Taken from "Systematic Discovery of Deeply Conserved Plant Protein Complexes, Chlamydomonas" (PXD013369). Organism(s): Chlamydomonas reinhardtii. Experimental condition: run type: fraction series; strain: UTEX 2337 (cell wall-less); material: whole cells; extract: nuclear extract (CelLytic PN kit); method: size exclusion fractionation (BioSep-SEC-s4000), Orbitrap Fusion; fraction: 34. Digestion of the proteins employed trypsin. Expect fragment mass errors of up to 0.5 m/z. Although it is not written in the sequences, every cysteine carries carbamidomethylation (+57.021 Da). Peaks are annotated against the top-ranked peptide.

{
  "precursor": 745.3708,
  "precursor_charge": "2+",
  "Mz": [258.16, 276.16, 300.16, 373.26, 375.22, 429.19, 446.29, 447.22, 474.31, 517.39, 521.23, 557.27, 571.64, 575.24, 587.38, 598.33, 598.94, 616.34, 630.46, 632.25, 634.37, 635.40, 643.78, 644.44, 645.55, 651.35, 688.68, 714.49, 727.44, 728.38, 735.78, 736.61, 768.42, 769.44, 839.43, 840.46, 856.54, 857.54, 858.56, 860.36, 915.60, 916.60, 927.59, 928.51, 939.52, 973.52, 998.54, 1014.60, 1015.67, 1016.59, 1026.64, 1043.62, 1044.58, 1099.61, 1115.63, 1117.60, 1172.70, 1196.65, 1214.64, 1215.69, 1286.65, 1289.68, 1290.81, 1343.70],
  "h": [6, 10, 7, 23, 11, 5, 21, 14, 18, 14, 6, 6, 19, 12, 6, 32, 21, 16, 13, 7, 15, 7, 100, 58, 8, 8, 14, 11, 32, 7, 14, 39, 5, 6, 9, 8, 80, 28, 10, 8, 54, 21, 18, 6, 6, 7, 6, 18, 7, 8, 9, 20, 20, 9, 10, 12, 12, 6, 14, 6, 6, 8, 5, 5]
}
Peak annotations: 276.16 -> y2, 375.22 -> y3, 446.29 -> y4, 517.39 -> y5, 630.46 -> y6, 373.26 -> y7^2+, 858.56 -> y8, 915.60 -> y9, 1043.62 -> y10, 1172.70 -> y11, 651.35 -> y12^2+, 447.22 -> b4, 575.24 -> b5, 632.25 -> b6, 860.36 -> b8, 973.52 -> b9, 1044.58 -> b10, 1115.63 -> b11, 1214.64 -> b12, 1343.70 -> b13, 258.16 -> y2-H2O, 1026.64 -> y10-NH3, 300.16 -> b3-H2O, 429.19 -> b4-H2O, 557.27 -> b5-H2O, 1196.65 -> b12-H2O, 727.44 -> b7-H2O or y7-H2O, 736.61 -> precursor-H2O^2+, 916.60 -> y9 M+1, 1215.69 -> b12 M+1
Possible identities:
1. STEEQGLDLAAVEK - high, 99%
Modified residues: none
Precursor mass error: -2.5 ppm
Matched intensity: 42%
Protein: Hyaluronan/mRNA-binding protein domain-containing protein (CHLRE_09g393358v5, A8J087)
Protein positions: 238-251